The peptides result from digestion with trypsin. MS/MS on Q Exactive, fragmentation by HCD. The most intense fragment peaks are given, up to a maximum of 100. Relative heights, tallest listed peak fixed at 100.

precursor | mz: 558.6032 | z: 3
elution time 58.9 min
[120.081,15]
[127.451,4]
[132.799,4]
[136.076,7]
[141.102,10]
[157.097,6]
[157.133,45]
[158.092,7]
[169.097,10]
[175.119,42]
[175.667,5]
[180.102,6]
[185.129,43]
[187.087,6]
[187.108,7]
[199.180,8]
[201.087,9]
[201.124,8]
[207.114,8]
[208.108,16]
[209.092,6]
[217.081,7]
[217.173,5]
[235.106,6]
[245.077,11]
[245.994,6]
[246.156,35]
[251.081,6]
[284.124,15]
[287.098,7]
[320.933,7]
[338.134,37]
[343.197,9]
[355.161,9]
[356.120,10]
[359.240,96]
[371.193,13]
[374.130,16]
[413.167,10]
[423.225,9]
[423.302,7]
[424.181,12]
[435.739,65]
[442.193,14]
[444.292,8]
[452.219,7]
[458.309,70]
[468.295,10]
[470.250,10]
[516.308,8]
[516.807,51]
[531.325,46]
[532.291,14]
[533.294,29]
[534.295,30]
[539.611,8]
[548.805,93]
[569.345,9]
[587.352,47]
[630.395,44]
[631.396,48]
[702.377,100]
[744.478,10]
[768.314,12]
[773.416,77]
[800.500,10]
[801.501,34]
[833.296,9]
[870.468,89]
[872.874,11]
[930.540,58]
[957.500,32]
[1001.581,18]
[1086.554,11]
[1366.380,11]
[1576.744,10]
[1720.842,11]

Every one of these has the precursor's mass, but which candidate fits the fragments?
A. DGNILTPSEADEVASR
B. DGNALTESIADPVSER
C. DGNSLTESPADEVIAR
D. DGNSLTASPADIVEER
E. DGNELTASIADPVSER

It is C, DGNSLTESPADEVIAR. Matches (b and y ions) = 2 for A, 2 for B, 12 for C, 4 for D and 2 for E.

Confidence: very strong
Peaks accounted for:
- y1, 175.119
- y2, 246.156
- y3, 359.240
- y4, 458.309
- y5, 587.352
- y6, 702.377
- y7, 773.416
- y8, 870.468
- y8++, 435.739
- y9, 957.500
- b3, 287.098
- b4, 374.130
- y1-NH3, 158.092
- y5-H2O, 569.345
- y9-H2O++, 470.250
- b4-H2O, 356.120
- int(PA-CO), 141.102
- int(IA-CO), 157.133
- int(PA), 169.097
- int(IA), 185.129
- int(SL), 201.124
- int(ES), 217.081
- int(DE), 245.077
- int(PAD), 284.124
- int(PADE), 413.167